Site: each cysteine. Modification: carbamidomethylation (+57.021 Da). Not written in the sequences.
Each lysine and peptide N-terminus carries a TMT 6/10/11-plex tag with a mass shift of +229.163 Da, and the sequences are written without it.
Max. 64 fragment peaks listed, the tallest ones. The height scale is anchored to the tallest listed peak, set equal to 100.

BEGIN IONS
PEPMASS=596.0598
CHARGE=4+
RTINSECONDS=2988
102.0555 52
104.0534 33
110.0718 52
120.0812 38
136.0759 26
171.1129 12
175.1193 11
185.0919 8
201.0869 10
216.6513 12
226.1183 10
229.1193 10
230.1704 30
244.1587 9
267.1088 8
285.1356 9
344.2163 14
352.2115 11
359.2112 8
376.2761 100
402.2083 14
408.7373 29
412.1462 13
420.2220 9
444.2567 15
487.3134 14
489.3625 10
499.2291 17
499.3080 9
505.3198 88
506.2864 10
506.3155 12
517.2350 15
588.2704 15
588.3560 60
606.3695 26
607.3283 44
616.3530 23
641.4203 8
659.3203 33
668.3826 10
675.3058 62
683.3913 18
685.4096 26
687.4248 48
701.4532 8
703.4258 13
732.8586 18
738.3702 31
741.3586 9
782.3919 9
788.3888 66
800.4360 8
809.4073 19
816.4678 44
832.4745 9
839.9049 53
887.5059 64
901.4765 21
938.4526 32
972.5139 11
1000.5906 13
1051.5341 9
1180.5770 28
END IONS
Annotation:
y1: 376.2761
y2: 505.3198
y3: 606.3695
y4: 703.4258
y4(2+): 352.2115
b1: 359.2112
b2: 506.2864
b3: 607.3283
b4: 738.3702
b5: 809.4073
b6: 938.4526
b7: 1051.5341
b8: 1180.5770
b9(2+): 659.3203
b10(2+): 732.8586
b11(2+): 782.3919
b12(2+): 839.9049
y2-18: 487.3134
y2-18(2+): 244.1587
y3-18: 588.3560
y4-18: 685.4096
y5-18: 800.4360
internal AE: 201.0869
internal EH: 267.1088
internal HF: 285.1356
internal HFVD: 499.2291
immonium E: 102.0555
immonium M: 104.0534
immonium H: 110.0718
immonium F: 120.0812
whole tag: 230.1704
Interpretation: EFTMAEIEHFVDPTEK
Posterior probability: 99%
Modified residues: only the fixed ones
Calculated monoisotopic mass: 2380.2026 Da
Precursor error: +3.1 ppm
Backbone bonds with an ion: 15 of 15
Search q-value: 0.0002
Organism: Rattus norvegicus
Measured neutral mass: 2380.210 Da
Order not fixed by the main ion series: none

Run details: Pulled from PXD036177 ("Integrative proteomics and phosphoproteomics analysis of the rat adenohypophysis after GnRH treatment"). Sample organism: Rattus norvegicus. Recorded for this sample: material: adenohypophysis; multiplexed conditions: negative control and GnRH (gonadorelin) treated. Cleaved with trypsin. Instrument: Q Exactive HF (fragmentation by HCD).